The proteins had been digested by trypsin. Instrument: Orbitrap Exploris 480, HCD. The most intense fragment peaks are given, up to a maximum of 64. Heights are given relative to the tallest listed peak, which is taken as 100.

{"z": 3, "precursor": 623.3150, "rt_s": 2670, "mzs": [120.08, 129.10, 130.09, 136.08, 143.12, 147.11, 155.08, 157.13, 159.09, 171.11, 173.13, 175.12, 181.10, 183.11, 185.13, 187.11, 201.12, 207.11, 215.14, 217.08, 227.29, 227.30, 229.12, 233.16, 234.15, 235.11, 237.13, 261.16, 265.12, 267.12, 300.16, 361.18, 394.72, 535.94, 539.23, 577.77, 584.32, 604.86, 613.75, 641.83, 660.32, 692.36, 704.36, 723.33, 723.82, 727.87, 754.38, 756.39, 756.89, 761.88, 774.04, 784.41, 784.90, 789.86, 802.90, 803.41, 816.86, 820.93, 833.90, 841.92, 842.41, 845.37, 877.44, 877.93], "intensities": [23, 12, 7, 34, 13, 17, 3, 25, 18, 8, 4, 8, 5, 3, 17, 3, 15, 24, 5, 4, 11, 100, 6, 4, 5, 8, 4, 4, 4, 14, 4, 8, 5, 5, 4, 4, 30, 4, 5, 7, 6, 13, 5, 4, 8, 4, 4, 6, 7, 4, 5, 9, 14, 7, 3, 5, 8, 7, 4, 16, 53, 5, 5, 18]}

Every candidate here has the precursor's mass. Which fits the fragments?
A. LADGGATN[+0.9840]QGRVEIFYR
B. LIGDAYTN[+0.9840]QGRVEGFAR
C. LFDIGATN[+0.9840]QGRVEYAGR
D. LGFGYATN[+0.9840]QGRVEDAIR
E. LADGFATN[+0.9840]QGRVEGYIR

Answer: A

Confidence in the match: probable, 95%
Fragment assignments: 120.08 Imm-F, 136.08 Imm-Y, 157.13 a2+, 175.12 y1+, 185.13 b2+, 300.16 b3+, 584.32 y9++, 641.83 y10++, 727.87 y12++, 756.39 y13++, 756.89 y13++ isotope, 784.90 y14++, 833.90 y15-NH3++, 842.41 y15++, 877.93 y16++